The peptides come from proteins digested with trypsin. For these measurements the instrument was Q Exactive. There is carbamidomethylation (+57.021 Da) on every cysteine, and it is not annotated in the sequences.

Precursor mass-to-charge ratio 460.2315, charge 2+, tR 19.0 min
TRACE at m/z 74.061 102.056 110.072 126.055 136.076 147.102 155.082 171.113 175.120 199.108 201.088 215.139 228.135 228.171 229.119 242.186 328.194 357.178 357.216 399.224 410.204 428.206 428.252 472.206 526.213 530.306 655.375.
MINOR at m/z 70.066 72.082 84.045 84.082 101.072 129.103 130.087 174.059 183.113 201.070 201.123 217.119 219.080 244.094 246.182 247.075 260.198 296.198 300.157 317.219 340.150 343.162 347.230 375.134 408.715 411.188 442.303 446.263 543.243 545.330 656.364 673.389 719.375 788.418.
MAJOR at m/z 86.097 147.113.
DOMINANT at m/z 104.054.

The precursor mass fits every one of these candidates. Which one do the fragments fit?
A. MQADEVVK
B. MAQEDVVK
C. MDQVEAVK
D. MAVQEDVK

Answer C: MDQVEAVK.

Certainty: 99%
Assignments:
* 72.082 = immonium V
* 84.045 = immonium E-H2O
* 84.082 = immonium K-NH3
* 101.072 = immonium Q
* 102.056 = immonium E
* 104.054 = immonium M
* 129.103 = y1-H2O
* 130.087 = y1-NH3
* 147.113 = y1
* 171.113 = int(AV)
* 201.088 = int(EA)
* 201.123 = int(VE-CO)
* 219.080 = a2
* 228.135 = int(QV)
* 228.171 = y2-H2O
* 229.119 = int(VE)
* 244.094 = int(DQ)
* 246.182 = y2
* 247.075 = b2
* 300.157 = int(VEA)
* 317.219 = y3
* 328.194 = y6-H2O^2
* 343.162 = int(DQV)
* 357.178 = int(QVE)
* 375.134 = b3
* 399.224 = int(VEAV)
* 428.252 = y4-H2O
* 446.263 = y4
* 472.206 = int(DQVE)
* 545.330 = y5
* 655.375 = y6-H2O
* 656.364 = y6-NH3
* 673.389 = y6
* 788.418 = y7